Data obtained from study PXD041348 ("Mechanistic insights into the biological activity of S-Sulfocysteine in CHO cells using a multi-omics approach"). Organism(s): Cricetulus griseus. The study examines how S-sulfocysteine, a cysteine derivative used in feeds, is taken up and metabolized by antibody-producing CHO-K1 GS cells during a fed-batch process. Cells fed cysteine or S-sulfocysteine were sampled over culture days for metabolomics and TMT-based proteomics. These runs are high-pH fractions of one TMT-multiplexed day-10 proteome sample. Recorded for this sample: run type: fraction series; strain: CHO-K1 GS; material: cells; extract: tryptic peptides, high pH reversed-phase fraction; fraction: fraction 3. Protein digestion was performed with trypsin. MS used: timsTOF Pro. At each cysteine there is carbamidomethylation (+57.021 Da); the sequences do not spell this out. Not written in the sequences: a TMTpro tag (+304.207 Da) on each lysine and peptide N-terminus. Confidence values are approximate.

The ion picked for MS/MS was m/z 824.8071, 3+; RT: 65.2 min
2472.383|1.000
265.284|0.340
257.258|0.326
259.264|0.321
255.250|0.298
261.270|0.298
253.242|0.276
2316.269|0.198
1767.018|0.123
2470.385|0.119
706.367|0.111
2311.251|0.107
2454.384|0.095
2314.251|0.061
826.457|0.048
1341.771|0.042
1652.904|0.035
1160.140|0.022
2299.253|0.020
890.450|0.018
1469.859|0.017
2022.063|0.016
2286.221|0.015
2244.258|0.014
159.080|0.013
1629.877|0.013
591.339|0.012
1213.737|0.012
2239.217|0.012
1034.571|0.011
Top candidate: TGGADPSLQQGEGSKK (highly likely, 90%)
Mods: only the fixed ones | Explained intensity: 33% | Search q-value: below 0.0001 | Measured neutral mass: 2471.399 Da
Matched peaks: y(6) = 1213.737, y(8) = 1469.859, y(11) = 1767.018, b(4) = 591.339, b(5) = 706.367, b(7) = 890.450, b(15) = 2022.063, p = 2472.383